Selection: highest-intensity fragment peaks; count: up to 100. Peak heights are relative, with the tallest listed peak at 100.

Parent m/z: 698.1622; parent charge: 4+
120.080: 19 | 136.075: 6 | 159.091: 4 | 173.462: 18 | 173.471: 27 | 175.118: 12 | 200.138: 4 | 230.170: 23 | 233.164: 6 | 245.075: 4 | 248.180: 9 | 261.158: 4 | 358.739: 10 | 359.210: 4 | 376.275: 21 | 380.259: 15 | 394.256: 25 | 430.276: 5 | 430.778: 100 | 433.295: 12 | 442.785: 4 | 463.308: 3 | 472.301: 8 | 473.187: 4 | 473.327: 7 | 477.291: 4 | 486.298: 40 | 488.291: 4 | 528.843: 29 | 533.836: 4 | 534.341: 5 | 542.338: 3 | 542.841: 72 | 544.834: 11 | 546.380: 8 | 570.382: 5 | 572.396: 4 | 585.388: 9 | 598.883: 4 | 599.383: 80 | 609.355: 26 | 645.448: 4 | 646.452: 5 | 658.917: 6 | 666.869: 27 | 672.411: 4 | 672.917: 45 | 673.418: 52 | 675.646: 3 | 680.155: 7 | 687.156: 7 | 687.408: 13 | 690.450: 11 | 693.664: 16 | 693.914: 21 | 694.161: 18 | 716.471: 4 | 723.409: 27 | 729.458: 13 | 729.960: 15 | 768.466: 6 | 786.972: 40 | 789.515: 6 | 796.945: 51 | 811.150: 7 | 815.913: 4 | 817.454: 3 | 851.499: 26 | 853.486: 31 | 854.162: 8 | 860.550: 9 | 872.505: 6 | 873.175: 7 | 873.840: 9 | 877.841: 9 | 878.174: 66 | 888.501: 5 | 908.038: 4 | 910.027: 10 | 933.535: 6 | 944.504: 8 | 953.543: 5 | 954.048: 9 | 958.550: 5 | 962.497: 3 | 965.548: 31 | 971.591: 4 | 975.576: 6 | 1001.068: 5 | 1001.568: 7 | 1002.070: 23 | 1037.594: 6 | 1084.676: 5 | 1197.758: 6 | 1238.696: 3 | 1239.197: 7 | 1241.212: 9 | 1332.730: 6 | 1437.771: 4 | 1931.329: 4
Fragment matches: [(175.118, "y1 +R"), (690.450, "y4 +GTK(+229.16)"), (789.515, "y5 +V"), (860.550, "y6 +A"), (430.778, "y6^2"), (975.576, "y7 +D"), (488.291, "y7^2"), (544.834, "y8^2 +L"), (609.355, "y9^2 +E"), (1332.730, "y10 +D"), (666.869, "y10^2"), (723.409, "y11^2 +I"), (796.945, "y12^2 +F"), (853.486, "y13^2 +I"), (910.027, "y14^2 +I"), (953.543, "y15^2 +S"), (1002.070, "y16^2 +P"), (1037.594, "y17^2 +A"), (811.150, "y18^3 +K(+229.16)"), (359.210, "b1 +(+229.16)-E"), (716.471, "b2 +K(+229.16)"), (358.739, "b2^2"), (394.256, "b3^2 +A"), (442.785, "b4^2 +P"), (971.591, "b5 +S"), (486.298, "b5^2"), (1084.676, "b6 +I"), (542.841, "b6^2"), (1197.758, "b7 +I"), (599.383, "b7^2"), (672.917, "b8^2 +F"), (729.458, "b9^2 +I"), (786.972, "b10^2 +D"), (851.499, "b11^2 +E"), (908.038, "b12^2 +L"), (965.548, "b13^2 +D"), (1001.068, "b14^2 +A"), (872.505, "b18^3"), (673.418, "y4-NH3"), (958.550, "y7-NH3"), (477.291, "b5-H2O^2"), (533.836, "b6-H2O^2"), (693.664, "parent-H2O^4"), (693.914, "parent-NH3^4"), (233.164, "int. IF-CO"), (245.075, "int. DE"), (261.158, "int. IF"), (473.187, "int. DELD"), (120.080, "imm F"), (230.170, "intact tag"), (534.341, "b6-H2O^2 isotope"), (694.161, "parent-NH3^4 isotope"), (729.960, "b9^2 isotope"), (954.048, "y15^2 isotope"), (1001.568, "b14^2 isotope")]
Putative peptide: (+229.16)-EK(+229.16)APSIIFIDELDAVGTK(+229.16)R
Confidence: confident
Alternative assignments: none found
Molecular formula: C118[13C]12H216N27[15N]3O36; Calculated monoisotopic mass: 2788.6307 Da; Precursor mass error: -3.9 ppm; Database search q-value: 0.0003; Protein match: 26S proteasome regulatory subunit 6A (CTHT_0034780, G0S6F9); Location: 294-312; Organism: Chaetomium thermophilum; Measured neutral mass: 2788.620 Da; Order not shown by the fragments: G16-K18

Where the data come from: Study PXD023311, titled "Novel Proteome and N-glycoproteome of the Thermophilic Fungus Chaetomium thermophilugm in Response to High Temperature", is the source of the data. The sample was taken from Thermochaetoides thermophila. Experimental condition: strain: CGMCC 3.17990; material: mycelium; medium: CCM medium; time: 3 days growth; temperature: 30, 50 and 55 °C mixed in one TMT set; fraction: 7. Enzyme used for proteolysis: trypsin. Instrument: Q Exactive Plus (fragmentation by HCD).